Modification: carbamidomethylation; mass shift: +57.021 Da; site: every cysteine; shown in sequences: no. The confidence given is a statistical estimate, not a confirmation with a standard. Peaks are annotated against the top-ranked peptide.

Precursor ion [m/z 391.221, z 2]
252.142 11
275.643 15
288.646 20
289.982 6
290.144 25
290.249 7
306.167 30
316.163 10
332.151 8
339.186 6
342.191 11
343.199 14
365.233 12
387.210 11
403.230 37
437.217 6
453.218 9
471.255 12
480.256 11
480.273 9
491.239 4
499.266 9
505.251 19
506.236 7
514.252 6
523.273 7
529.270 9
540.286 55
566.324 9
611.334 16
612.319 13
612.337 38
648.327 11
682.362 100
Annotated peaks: {"290.144": "y2", "403.230": "y3", "540.286": "y4", "611.334": "y5", "306.167": "y5^2", "682.362": "y6", "523.273": "y4-NH3", "437.217": "internal AHID"}
Putative peptide: VAAHIDR [0.99]
Modified residues: none
Theoretical neutral mass: 780.4242 Da
Share of listed intensity explained: 48%
Bond coverage: 5 of 6
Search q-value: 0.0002
Protein: ATP-dependent helicase (BruAb1_1754, Q57BB2)
Residues: 606-612
Species: Brucella abortus

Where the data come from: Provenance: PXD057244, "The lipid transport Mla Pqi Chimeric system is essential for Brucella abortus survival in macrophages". Organism(s): Brucella abortus. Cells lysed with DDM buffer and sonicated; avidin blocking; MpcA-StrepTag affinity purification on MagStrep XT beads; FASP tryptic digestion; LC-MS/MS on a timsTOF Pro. Conditions of this sample: material: cell lysate; extract: Strep-tag affinity pull-down of MpcA (MagStrep XT beads). Proteolytic enzyme: trypsin. Measured on timsTOF Pro.